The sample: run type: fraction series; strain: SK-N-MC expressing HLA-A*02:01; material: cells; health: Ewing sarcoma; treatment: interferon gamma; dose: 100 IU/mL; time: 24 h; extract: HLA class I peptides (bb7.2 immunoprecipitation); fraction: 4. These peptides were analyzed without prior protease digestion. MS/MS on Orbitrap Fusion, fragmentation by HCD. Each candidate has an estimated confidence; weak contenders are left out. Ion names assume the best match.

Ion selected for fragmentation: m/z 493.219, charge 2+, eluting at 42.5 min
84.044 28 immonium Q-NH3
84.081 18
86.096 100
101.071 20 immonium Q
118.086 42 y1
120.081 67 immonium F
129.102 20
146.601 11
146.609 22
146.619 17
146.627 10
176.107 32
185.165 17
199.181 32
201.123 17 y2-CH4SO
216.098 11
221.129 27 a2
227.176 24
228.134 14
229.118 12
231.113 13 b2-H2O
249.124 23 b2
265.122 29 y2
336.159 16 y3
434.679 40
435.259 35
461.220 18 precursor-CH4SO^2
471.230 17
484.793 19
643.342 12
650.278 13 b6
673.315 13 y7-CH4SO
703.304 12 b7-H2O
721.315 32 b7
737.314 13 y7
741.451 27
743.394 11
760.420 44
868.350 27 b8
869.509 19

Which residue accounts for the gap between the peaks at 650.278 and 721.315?
Observed difference: 71.037. Matching residue: alanine (A). Residue mass: 71.037.

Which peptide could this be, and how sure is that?
#1 FTADSQAM(ox)V (confidence 99%)

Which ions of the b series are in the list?
b2, b6, b7 and b8.